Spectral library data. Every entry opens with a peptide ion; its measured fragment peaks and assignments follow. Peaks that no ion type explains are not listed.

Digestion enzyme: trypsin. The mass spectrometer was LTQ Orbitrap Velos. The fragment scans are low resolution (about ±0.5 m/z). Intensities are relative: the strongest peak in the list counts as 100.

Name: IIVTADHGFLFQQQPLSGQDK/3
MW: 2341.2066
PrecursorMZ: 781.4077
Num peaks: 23
534.35 19 y5+
565.02 11 y10++
638.54 17 y11++
672.02 18 b12++
695.08 16 y12++
736.06 32 b13++
744.47 100 y7+
745.51 44 y7+ 13C
768.72 13 y13++
800.16 49 b14++
872.50 22 y8+
873.51 9 y8+ 13C
905.18 12 b16++
948.76 9 b17++
954.56 19 b9+
955.56 12 b9+ 13C
1000.58 22 y9+
1009.19 13 y18++
1058.79 49 y19++
1067.58 28 b10+
1068.56 14 b10+ 13C
1214.64 21 b11+
1215.64 13 b11+ 13C
Match probability: 0.99

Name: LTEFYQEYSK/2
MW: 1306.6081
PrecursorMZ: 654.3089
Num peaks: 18
215.10 12 b2+
326.15 20 b3-H2O+
397.14 20 y3+
463.27 11 a4+
491.31 14 b4+
526.26 29 y4+
538.34 12 y8-H2O++
547.30 14 y8++
597.64 15 y9++
645.11 100 prec-H2O++
782.36 13 b6+
817.32 62 y6+
818.32 29 y6+ 13C
964.35 68 y7+
965.37 29 y7+ 13C
1074.43 10 b8+
1093.41 77 y8+
1094.40 45 y8+ 13C
Match probability: 0.99

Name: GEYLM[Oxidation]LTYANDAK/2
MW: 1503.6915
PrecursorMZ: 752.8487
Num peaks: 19
447.22 33 y4+
518.26 65 y5+
610.14 44 b5+
681.34 98 y6+
682.34 36 y6+ 13C
723.29 78 b6+
724.35 35 b6+ 13C
743.99 65 prec-H2O++
782.30 100 y7+
783.33 43 y7+ 13C
806.32 23 b7-H2O+
824.35 45 b7+
825.34 27 b7+ 13C
895.36 72 y8+
896.38 35 y8+ 13C
969.34 24 b8-H2O+
987.32 38 b8+
1042.41 65 y9+
1043.43 36 y9+ 13C
Match probability: 0.99

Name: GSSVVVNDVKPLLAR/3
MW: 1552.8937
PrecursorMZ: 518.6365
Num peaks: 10
331.13 13 b4+
398.61 13 y7++
430.23 19 b5+
470.77 18 y13+++
472.24 15 y4+
493.35 15 b10++
562.86 49 y10++
569.33 24 y5+
612.45 100 y11++
661.88 28 y12++
Match probability: 0.99